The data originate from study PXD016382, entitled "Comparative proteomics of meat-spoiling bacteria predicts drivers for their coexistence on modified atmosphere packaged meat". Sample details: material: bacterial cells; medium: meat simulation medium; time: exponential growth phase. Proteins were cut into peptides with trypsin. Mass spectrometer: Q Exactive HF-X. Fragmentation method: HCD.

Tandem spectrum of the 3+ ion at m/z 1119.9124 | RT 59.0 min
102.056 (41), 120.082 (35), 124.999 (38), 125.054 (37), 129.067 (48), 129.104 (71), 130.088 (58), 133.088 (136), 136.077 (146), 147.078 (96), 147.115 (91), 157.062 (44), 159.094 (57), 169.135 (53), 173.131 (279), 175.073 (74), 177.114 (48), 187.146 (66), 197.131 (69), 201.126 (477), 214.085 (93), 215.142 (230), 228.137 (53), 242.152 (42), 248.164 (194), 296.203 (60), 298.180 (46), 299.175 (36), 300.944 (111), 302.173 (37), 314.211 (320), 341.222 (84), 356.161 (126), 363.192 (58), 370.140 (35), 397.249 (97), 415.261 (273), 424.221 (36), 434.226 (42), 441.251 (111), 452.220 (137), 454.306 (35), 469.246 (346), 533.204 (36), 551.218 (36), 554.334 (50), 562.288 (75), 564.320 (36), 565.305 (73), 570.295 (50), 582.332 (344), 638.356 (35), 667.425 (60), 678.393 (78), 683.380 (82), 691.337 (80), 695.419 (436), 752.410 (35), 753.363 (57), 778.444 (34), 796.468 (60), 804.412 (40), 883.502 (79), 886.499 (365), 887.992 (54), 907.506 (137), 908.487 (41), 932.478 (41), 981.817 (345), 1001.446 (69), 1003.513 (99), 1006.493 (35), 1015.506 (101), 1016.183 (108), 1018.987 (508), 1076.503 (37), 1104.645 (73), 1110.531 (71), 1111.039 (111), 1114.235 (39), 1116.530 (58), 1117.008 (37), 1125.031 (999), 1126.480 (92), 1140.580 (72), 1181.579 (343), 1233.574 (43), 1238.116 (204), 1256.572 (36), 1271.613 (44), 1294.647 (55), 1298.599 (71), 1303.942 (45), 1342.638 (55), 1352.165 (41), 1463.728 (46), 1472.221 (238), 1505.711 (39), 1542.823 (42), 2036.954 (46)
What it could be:
1. TVLTPGSNIIIPDPTFGEYAMHAQIEQADTK (99%)
Calculated mass: 3356.6599 Da | Precursor error: +16.5 ppm | Bond coverage: 22 of 30 | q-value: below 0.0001 | Precursor neutral mass: 3356.715 Da | Order not shown by the fragments: T1-V2, P5-N8, P14-E18
Fragment matches: 1125.031 = y20^2, 1018.987 = y18^2, 201.126 = b2, 469.246 = int. PGSNI, 582.332 = int. PGSNII, 1181.579 = y21^2, 314.211 = b3, 173.131 = a2, 415.261 = b4, 1472.221 = y27^2, 215.142 = int. LT, 1238.116 = y22^2, 248.164 = y2, 136.077 = immonium Y, 356.161 = int. PGSN, 1015.506 = y28^3, 1003.513 = y9, 397.249 = b4-H2O, 147.115 = y1, 341.222 = int. NII, 691.337 = y6, 883.502 = b9, 562.288 = y5, 1140.580 = y10, 129.104 = y1-H2O, 197.131 = int. LT-H2O, 187.146 = int. LT-CO, 296.203 = b3-H2O, 363.192 = y3, 130.088 = y1-NH3, 1116.530 = y20-NH3^2, 753.363 = y13^2, 1294.647 = y23^2, 1342.638 = y12, 228.137 = int. NI, 2036.954 = y18, 1463.728 = y27-NH3^2, 1271.613 = y11, 242.152 = int. QI, 434.226 = y4, 102.056 = immonium E, 932.478 = y8, 804.412 = y7, 1114.235 = parent-NH3^3, 1505.711 = y13, 1076.503 = y19^2, 120.082 = immonium F, 752.410 = b8-H2O, 454.306 = int. NIII, 638.356 = b7-H2O